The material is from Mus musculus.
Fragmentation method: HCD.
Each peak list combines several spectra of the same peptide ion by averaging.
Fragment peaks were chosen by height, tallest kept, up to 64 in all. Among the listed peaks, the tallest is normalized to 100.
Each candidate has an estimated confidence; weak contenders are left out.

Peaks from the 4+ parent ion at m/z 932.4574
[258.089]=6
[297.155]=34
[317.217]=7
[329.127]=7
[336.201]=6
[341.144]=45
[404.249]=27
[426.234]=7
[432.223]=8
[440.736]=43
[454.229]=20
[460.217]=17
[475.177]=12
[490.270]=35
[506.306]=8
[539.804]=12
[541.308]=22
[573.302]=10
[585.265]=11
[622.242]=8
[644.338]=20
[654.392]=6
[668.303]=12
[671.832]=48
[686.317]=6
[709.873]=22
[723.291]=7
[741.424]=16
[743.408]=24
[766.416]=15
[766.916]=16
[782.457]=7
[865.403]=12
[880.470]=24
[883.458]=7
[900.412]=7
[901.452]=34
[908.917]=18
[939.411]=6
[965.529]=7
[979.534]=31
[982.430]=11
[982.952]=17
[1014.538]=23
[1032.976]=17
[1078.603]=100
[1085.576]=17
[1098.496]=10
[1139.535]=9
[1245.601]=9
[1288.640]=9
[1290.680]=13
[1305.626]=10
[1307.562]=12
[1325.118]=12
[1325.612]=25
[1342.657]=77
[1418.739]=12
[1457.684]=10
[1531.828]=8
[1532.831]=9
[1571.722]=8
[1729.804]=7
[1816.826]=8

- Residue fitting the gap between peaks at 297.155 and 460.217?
  They sit 163.062 apart, and that matches tyrosine (Y) (residue mass 163.063).

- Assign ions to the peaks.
  258.089 -> PC[+57.0215] internal | 297.155 -> b3+ | 317.217 -> y3+ | 329.127 -> PC[+57.0215]A internal | 336.201 -> VHV internal | 341.144 -> PDQ internal | 404.249 -> y4+ | 432.223 -> b8-NH3++ | 440.736 -> b8++ | 454.229 -> PDQL internal | 460.217 -> b4+ | 490.270 -> b9++ | 539.804 -> b10++ | 541.308 -> y5+ | 573.302 -> b5+ | 585.265 -> PDQLM internal | 644.338 -> b6+ | 654.392 -> y6+ | 671.832 -> y12++ | 686.317 -> PDQLMT internal | 709.873 -> b13++ | 741.424 -> y7+ | 743.408 -> b7+ | 766.416 -> b14++ | 766.916 -> b14++ 13C | 865.403 -> y16++ | 880.470 -> b8+ | 900.412 -> y17-NH3++ | 901.452 -> y8+ | 908.917 -> y17++ | 979.534 -> b9+ | 1014.538 -> y9+ | 1032.976 -> y19++ | 1078.603 -> b10+ | 1085.576 -> y10+ | 1098.496 -> y20++ | 1245.601 -> y11+ | 1290.680 -> b12+ | 1342.657 -> y12+ | 1418.739 -> b13+ | 1457.684 -> y13+ | 1531.828 -> b14+ | 1532.831 -> b14+ 13C | 1571.722 -> y14+ | 1729.804 -> y16+ | 1816.826 -> y17+

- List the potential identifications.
  PAQYIAVHVVPDQLMTFSGTNDPC[+57.0215]ALC[+57.0215]SLHSIGK (high, 99%)